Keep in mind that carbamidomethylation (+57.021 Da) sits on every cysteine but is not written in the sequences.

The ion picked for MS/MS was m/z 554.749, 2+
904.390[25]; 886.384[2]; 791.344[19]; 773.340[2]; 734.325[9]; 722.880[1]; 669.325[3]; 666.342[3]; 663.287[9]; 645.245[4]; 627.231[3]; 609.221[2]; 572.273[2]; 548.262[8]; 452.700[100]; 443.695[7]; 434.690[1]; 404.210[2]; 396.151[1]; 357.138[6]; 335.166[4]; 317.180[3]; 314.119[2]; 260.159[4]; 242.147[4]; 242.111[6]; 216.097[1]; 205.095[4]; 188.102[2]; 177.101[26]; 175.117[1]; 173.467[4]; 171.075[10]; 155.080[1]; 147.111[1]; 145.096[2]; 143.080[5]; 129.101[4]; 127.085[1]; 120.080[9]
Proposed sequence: GFP[Oxidation]GADGSSGP[Oxidation]K, probability 0.90
Modified residues: oxidation on P3 and oxidation on P11 | Chemical formula: C46H69N13O19 | Calculated monoisotopic mass: 1107.4833 Da | Backbone bonds with an ion: 9 of 11 | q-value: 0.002 | Neutral mass: 1107.483 Da | Stretches of unproven order: G1-F2, G7-S8
Fragment annotation:
* 147.111 = y1+
* 260.159 = y2+
* 317.180 = y3+
* 404.210 = y4+
* 548.262 = y6+
* 663.287 = y7+
* 734.325 = y8+
* 791.344 = y9+
* 904.390 = y10+
* 452.700 = y10++
* 205.095 = b2+
* 129.101 = y1-H2O+
* 242.147 = y2-H2O+
* 773.340 = y9-H2O+
* 886.384 = y10-H2O+
* 443.695 = y10-H2O++
* 177.101 = a2+
* 143.080 = internal P[Oxidation]G-CO
* 171.075 = internal P[Oxidation]G
* 242.111 = internal P[Oxidation]GA
* 357.138 = internal P[Oxidation]GAD
* 120.080 = imm(F)

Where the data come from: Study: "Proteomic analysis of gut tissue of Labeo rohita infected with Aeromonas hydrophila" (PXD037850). The sample comes from Labeo rohita. Sample conditions: material: intestine tissue; treatment: vehicle (PBS injection); time: 48 hours post infection. The digesting enzyme was trypsin. MS2 spectra: HCD, acquired on Orbitrap Fusion.